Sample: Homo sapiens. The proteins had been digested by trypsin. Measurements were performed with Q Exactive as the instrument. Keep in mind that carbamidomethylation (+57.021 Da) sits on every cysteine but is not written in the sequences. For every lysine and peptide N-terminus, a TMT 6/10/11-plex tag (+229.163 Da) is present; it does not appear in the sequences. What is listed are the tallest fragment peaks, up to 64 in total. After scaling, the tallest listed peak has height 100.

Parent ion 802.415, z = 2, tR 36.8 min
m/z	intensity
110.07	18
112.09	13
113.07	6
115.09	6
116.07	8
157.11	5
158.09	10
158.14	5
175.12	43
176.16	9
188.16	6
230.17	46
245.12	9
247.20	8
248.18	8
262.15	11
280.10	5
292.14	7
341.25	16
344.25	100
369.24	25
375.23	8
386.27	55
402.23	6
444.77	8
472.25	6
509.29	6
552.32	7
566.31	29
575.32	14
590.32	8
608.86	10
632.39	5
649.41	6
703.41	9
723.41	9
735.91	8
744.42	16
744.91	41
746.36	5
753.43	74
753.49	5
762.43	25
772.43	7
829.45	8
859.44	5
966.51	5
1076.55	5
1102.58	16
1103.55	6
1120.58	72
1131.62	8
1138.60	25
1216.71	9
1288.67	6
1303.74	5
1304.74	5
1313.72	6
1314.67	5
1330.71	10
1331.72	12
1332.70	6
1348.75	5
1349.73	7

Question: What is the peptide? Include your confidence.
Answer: RPGHGS[Phospho]LTNISR, probability 0.99

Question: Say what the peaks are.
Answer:
mz,ion
110.07,H immonium
112.09,R-NH3 immonium
157.11,y1-H2O+
158.09,y1-NH3+
175.12,y1+
230.17,intact tag
245.12,y2-NH3+
262.15,y2+
292.14,internal PGH
375.23,y3+
386.27,b1+
402.23,b6-H3PO4++
472.25,y4-NH3+
509.29,b8-H3PO4++
566.31,b9-H3PO4++
590.32,y5+
703.41,y6+
753.43,precursor-H3PO4++
772.43,y7-H3PO4+
829.45,y8-H3PO4+
966.51,y9-H3PO4+
1120.58,y11-H3PO4+
1131.62,b9-H3PO4+

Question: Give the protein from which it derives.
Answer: SLIT-ROBO Rho GTPase-activating protein 1 (SRGAP1, Q7Z6B7), residues 912 to 923.

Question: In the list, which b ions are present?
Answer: b1.

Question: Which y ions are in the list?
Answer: y1, y2, y3, y5 and y6.